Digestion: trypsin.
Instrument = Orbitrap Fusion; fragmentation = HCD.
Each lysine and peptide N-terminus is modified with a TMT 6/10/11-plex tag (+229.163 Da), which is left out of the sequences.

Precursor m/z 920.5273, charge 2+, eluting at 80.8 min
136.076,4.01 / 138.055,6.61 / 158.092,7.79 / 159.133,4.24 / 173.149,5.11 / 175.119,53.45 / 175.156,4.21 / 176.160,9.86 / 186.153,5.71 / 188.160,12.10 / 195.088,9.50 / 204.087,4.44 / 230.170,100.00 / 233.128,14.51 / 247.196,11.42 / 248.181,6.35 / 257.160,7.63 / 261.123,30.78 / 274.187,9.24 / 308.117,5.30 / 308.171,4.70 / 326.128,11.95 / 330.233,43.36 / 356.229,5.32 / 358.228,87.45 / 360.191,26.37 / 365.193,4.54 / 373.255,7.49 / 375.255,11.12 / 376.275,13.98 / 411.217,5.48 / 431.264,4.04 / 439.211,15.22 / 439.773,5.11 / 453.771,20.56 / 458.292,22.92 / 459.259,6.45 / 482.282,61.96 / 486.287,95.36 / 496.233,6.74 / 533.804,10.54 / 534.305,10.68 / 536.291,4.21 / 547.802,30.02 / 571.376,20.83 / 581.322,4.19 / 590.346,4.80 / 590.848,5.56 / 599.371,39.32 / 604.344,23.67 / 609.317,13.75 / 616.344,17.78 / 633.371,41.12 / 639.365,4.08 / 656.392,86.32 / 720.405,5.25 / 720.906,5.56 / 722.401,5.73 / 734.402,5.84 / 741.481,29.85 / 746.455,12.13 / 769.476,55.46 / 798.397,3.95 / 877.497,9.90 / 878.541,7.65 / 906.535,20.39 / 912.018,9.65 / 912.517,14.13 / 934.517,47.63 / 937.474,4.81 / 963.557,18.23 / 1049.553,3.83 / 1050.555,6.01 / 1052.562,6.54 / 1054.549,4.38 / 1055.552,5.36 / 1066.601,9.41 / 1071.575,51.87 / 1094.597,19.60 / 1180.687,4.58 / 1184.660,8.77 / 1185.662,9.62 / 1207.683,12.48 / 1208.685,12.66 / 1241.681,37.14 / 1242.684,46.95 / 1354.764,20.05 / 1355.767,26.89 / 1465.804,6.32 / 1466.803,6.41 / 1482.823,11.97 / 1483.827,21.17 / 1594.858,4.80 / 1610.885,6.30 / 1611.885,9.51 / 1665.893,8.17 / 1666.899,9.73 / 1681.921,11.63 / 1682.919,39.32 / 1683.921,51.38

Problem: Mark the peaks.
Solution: y1 +R = 175.119, y2 +V = 274.187, y3 +V = 373.255, y5 +PY = 633.371, y6 +L = 746.455, y7 +M = 877.497, y8 +G = 934.517, y9 +H = 1071.575, y9^2 = 536.291, y10 +I = 1184.660, y11 +G = 1241.681, y12 +L = 1354.764, y13 +Q = 1482.823, b1 +Q = 358.228, b2 +Q = 486.287, b3 +L = 599.371, b4 +G = 656.392, b5 +I = 769.476, b6 +H = 906.535, b7 +G = 963.557, b7^2 = 482.282, b8 +M = 1094.597, b8^2 = 547.802, b9 +L = 1207.683, b9^2 = 604.344, b11^2 +PY = 734.402, y1-NH3 = 158.092, y2-NH3 = 257.160, y3-NH3 = 356.229, y5-NH3 = 616.344, y9-NH3 = 1054.549, y13-NH3 = 1465.804, b4-NH3 = 639.365, a1 = 330.233, a2 = 458.292, a3 = 571.376, a5 = 741.481, a6 = 878.541, a8 = 1066.601, p-NH3^2 = 912.018, int. HG = 195.088, int. PY-CO = 233.128, int. PY = 261.123, int. GIH = 308.171, int. HGM = 326.128, int. PYV = 360.191, int. GIHG = 365.193, int. IHGM = 439.211, int. PYVV = 459.259, imm. Y = 136.076, cleaved tag = 230.170, p-NH3^2 iso1 = 912.517, y9-NH3 iso1 = 1055.552, y10 iso1 = 1185.662, b9 iso1 = 1208.685, y11 iso1 = 1242.684, y12 iso1 = 1355.767, y13-NH3 iso1 = 1466.803, y13 iso1 = 1483.827

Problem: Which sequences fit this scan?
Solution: QQLGIHGMLPYVVR
Estimated confidence: 0.99

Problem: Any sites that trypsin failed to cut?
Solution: Zero missed sites.

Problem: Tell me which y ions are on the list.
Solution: y1, y2, y3, y5, y6, y7, y8, y9, y10, y11, y12 and y13.

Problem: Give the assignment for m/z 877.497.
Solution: At m/z 877.497 the ion is y7, which denotes the last 7 residues (MLPYVVR), charge 1+.